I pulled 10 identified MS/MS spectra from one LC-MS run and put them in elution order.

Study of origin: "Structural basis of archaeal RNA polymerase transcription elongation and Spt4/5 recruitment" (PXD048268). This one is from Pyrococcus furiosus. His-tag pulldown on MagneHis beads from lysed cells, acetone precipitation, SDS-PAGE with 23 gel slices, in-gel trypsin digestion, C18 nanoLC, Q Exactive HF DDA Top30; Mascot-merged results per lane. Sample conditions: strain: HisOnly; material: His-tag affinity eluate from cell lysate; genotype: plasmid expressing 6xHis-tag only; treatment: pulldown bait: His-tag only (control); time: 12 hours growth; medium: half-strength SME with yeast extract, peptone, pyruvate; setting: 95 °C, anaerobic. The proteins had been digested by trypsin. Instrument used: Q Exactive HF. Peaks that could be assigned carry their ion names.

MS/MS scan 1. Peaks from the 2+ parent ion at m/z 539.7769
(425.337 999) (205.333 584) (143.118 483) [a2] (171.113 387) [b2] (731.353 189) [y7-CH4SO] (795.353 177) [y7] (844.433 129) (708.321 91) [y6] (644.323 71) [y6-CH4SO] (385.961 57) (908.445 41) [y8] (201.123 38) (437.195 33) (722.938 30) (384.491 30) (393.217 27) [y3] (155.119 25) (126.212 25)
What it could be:
1) AVLSGEEM(ox)VK (prob. 90%)
Calculated monoisotopic mass: 1077.5376 Da; Mass error: +1.5 ppm; Matched intensity: 43%; Residues whose order the peaks leave open: A1-V2, G5-E7, M8-K10

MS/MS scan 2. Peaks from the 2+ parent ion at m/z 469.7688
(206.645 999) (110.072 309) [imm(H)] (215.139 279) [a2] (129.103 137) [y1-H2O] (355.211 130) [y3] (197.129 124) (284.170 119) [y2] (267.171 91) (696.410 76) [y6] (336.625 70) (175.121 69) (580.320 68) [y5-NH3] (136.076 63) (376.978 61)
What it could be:
1) ELVEIAHK (prob. 90%)
Calculated monoisotopic mass: 937.5233 Da; Mass error: -0.2 ppm; Matched intensity: 43%; Residues whose order the peaks leave open: E1-L2, V3-I5, H7-K8

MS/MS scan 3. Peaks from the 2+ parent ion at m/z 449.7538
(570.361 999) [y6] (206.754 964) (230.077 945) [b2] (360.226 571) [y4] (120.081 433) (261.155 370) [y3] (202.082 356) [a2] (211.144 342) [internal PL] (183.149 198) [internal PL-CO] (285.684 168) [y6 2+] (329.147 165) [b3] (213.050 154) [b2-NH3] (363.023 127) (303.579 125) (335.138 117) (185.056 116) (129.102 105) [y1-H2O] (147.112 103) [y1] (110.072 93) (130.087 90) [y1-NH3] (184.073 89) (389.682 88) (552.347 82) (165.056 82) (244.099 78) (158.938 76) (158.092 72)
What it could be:
1) NDVPLVGGK (prob. 99%)
Calculated monoisotopic mass: 897.4920 Da; Mass error: +1.2 ppm; Matched intensity: 64%; Residues whose order the peaks leave open: N1-D2, P4-L5

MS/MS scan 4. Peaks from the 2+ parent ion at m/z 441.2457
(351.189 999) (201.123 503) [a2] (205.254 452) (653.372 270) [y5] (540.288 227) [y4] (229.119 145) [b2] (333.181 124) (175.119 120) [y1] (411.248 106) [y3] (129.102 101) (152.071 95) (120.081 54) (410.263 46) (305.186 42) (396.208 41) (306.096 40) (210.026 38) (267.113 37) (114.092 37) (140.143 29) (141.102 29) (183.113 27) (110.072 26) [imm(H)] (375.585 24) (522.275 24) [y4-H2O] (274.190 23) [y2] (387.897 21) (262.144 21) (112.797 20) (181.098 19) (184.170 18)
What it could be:
1) DLLEHVR (prob. 99%)
Calculated monoisotopic mass: 880.4767 Da; Mass error: +0.2 ppm; Matched intensity: 38%; Residues whose order the peaks leave open: D1-L2

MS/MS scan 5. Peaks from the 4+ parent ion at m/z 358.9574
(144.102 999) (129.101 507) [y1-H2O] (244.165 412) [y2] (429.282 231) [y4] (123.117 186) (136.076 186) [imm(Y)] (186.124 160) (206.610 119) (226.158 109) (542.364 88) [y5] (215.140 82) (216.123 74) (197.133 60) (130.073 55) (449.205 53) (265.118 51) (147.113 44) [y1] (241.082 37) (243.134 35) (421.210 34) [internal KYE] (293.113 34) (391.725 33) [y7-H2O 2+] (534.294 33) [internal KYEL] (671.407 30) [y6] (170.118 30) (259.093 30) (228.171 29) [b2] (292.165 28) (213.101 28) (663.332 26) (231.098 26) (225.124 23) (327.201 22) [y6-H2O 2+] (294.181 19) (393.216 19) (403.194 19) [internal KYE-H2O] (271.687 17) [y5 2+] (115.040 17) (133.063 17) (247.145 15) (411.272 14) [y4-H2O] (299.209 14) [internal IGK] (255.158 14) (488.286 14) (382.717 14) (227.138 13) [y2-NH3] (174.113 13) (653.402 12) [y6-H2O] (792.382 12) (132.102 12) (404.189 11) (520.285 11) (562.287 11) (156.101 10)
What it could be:
1) VKYELEEIGKPK (prob. 99%)
Calculated monoisotopic mass: 1431.7973 Da; Mass error: +2.2 ppm; Matched intensity: 41%; Residues whose order the peaks leave open: V1-K2, Y3-E6, G9-K10

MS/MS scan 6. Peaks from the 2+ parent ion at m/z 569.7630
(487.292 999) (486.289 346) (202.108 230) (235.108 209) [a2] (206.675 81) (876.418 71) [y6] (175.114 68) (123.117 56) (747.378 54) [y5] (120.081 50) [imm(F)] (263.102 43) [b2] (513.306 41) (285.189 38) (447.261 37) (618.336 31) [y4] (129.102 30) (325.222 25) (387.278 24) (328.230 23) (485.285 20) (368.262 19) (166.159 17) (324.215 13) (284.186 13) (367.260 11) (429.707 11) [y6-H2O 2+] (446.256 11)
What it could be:
1) DFEEEWKR (prob. 90%)
Calculated monoisotopic mass: 1137.5091 Da; Mass error: +2.1 ppm; Matched intensity: 18%; Residues whose order the peaks leave open: D1-F2, E5-R8

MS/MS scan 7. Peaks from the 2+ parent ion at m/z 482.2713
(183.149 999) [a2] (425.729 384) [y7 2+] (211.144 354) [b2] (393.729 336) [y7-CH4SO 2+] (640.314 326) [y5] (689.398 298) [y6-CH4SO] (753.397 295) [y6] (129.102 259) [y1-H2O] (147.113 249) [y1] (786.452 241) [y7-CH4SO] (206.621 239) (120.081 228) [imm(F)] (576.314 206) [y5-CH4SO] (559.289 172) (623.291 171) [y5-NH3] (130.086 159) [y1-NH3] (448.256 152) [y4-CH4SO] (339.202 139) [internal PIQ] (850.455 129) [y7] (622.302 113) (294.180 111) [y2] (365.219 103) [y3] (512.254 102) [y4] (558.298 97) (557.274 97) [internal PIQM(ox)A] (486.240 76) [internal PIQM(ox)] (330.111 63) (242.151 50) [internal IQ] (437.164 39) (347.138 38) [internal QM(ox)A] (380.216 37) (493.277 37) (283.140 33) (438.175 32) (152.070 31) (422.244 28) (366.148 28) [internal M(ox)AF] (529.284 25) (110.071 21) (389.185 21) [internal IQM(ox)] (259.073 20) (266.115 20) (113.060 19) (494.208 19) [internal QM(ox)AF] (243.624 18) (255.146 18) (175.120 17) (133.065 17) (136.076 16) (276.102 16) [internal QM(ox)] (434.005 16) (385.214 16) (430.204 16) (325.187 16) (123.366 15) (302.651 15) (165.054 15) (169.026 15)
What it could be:
1) LPIQM(ox)AFK (prob. 99%)
Calculated monoisotopic mass: 962.5259 Da; Mass error: +2.2 ppm; Matched intensity: 82%; Residues whose order the peaks leave open: none

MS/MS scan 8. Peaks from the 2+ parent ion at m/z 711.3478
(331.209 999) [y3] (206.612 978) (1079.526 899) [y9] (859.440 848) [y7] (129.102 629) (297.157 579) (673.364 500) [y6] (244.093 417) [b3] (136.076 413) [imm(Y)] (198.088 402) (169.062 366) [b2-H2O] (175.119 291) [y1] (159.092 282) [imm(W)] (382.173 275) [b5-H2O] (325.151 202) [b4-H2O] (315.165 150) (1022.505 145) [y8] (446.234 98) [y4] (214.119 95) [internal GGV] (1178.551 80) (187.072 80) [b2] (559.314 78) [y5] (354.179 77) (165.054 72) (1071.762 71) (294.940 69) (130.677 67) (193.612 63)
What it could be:
1) EGGVGYWNLDGVR (prob. 99%)
Calculated monoisotopic mass: 1420.6735 Da; Mass error: +5.3 ppm; Matched intensity: 65%; Residues whose order the peaks leave open: E1-G2, G11-V12

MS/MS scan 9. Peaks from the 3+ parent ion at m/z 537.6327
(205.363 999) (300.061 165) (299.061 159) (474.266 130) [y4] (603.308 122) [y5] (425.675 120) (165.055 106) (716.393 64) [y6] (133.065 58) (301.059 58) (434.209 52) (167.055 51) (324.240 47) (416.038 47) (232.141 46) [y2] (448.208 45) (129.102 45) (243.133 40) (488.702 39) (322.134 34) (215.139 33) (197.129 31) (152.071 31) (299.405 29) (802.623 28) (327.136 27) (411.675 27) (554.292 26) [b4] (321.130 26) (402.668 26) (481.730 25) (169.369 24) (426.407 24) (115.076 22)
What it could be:
1) KVYYIEVLEIEGR (prob. 90%)
Calculated monoisotopic mass: 1609.8716 Da; Mass error: +2.9 ppm; Matched intensity: 14%; Residues whose order the peaks leave open: K1-Y4, I5-V7, I10-E11, G12-R13

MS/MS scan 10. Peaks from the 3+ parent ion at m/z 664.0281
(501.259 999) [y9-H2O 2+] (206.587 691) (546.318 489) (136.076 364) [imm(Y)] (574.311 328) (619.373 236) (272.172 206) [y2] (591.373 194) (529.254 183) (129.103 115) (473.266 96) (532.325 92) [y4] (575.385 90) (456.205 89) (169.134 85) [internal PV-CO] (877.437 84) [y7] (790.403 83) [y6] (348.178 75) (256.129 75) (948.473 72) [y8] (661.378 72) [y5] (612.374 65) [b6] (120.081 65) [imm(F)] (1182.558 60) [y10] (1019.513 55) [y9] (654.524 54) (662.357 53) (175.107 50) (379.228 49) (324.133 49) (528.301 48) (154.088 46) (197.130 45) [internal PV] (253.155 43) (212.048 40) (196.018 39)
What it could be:
1) AKELGIPVYAASEEFLPR (prob. 99%)
Calculated monoisotopic mass: 1989.0571 Da; Mass error: +2.7 ppm; Matched intensity: 43%; Residues whose order the peaks leave open: A1-I6, P7-V8, F15-L16, P17-R18